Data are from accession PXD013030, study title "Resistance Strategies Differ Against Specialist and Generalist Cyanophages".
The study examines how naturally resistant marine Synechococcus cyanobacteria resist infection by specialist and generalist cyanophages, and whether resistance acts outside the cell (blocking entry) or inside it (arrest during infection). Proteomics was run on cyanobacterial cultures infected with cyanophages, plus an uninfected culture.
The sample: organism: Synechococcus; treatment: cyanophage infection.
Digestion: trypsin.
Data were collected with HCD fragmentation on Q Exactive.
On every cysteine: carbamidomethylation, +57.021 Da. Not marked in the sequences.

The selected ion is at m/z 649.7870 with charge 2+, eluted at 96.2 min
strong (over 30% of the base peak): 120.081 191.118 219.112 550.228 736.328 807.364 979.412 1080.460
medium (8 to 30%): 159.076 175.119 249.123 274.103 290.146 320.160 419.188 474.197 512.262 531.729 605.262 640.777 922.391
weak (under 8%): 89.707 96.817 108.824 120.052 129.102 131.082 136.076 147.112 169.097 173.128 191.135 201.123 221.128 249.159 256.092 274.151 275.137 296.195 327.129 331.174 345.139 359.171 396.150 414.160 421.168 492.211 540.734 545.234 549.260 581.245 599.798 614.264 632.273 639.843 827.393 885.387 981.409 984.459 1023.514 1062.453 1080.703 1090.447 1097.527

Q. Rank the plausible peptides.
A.
* AFTGDASVMEDR | 0.99

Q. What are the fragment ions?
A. 175.119 is y1 +R | 290.146 is y2 +D | 419.188 is y3 +E | 550.228 is y4 +M | 736.328 is y6 +SV | 807.364 is y7 +A | 922.391 is y8 +D | 979.412 is y9 +G | 1080.460 is y10 +T | 540.734 is y10^2 | 614.264 is y11^2 +F | 219.112 is b2 +AF | 320.160 is b3 +T | 492.211 is b5 +GD | 1062.453 is y10-H2O | 531.729 is y10-H2O^2 | 605.262 is y11-H2O^2 | 359.171 is b4-H2O | 474.197 is b5-H2O | 545.234 is b6-H2O | 191.118 is a2 | 640.777 is precursor-H2O^2 | 131.082 is int TG-CO | 159.076 is int TG | 221.128 is int FT-CO | 249.123 is int FT | 256.092 is int TGD-H2O | 274.103 is int TGD | 345.139 is int TGDA | 421.168 is int FTGD | 120.081 is imm. F